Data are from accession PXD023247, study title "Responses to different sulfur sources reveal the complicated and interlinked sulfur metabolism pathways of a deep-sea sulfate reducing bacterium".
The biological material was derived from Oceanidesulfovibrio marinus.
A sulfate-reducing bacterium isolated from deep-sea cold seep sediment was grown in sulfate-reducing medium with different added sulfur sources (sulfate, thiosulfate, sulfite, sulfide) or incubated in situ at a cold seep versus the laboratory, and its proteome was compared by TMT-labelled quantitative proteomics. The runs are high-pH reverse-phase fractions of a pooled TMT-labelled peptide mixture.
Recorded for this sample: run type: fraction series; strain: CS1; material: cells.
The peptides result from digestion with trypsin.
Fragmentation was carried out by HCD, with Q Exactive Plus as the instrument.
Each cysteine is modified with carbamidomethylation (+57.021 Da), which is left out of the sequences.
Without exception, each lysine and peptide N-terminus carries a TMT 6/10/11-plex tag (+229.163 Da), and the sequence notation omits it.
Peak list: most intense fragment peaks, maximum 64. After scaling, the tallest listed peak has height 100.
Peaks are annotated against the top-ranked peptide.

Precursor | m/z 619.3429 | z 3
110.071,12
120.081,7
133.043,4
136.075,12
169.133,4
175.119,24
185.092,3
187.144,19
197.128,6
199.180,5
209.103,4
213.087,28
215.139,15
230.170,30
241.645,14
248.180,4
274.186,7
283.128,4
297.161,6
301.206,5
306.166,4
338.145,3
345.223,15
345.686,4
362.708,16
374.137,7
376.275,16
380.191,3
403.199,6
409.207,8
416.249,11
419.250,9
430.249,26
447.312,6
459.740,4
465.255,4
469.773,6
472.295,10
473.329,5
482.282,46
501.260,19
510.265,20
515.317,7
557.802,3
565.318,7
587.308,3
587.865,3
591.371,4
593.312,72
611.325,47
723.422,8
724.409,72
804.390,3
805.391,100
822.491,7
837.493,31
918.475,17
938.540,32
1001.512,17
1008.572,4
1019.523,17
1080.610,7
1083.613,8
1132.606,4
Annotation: 175.119 is y(1) | 274.186 is y(2) | 345.223 is y(3) | 482.282 is y(4) | 241.645 is y(4)++ | 611.325 is y(5) | 306.166 is y(5)++ | 724.409 is y(6) | 362.708 is y(6)++ | 837.493 is y(7) | 419.250 is y(7)++ | 938.540 is y(8) | 469.773 is y(8)++ | 301.206 is b(1) | 430.249 is b(2) | 593.312 is b(3) | 805.391 is b(5) | 918.475 is b(6) | 1019.523 is b(7) | 1132.606 is b(8) | 465.255 is y(4)-NH3 | 297.161 is y(5)-H2O++ | 1001.512 is b(7)-H2O | 565.318 is a(3) | 185.092 is int(PD-CO) | 187.144 is int(IT-CO) | 197.128 is int(IT-H2O) | 209.103 is int(HA) | 213.087 is int(PD) | 215.139 is int(IT) | 338.145 is int(EHA) | 380.191 is int(IEH) | 110.071 is Imm-H | 136.075 is Imm-Y | 230.170 is whole tag
Best hit: AEYPDITIIEHAVR (secure)
Elemental formula: C81[13C]4H135N20[15N]O25
Calculated monoisotopic mass: 1855.0043 Da
Intensity explained: 79%
Species: Oceanidesulfovibrio marinus
Precursor neutral mass: 1855.007 Da
Order not fixed by the main ion series: P4-D5